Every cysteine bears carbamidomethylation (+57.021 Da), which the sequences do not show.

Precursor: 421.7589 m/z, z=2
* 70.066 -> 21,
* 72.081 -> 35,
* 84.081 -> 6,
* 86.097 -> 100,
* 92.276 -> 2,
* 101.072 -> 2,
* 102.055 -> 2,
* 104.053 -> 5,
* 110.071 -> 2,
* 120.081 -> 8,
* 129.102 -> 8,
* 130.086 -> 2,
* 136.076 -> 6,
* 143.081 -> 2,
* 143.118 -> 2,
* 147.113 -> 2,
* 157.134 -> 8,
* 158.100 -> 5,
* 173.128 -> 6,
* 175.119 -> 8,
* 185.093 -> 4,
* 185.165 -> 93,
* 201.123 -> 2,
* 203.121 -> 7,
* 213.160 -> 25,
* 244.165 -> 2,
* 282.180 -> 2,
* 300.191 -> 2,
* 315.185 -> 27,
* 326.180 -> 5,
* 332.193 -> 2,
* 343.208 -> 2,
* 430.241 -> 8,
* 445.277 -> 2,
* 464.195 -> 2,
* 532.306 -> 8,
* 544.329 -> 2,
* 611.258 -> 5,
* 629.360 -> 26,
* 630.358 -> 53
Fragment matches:
86.097 → imm(L/I)
185.165 → a2+
630.358 → y6+
72.081 → imm(V)
213.160 → b2+
70.066 → imm(P)
430.241 → y4+
175.119 → y1+
173.128 → internal SI-CO
326.180 → y3-NH3+
185.093 → internal SP
201.123 → internal SI
282.180 → b3-H2O+
343.208 → y3+
300.191 → b3+
Suggested sequence: LVSISPAR
Posterior probability: 90%
Modified residues: none | Calculated mass: 841.5022 Da | Cleavages seen: 5 of 7 | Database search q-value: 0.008 | Precursor neutral mass: 841.503 Da

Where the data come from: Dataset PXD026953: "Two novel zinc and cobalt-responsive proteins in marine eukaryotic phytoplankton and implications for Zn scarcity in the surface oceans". Recorded for this sample: organism: Thalassiosira pseudonana; strain: CCMP1335; material: whole cells; treatment: zinc added (no cobalt); time: log phase; medium: EDTA-buffered trace metal seawater medium. The digesting enzyme was trypsin. Instrument | Q Exactive.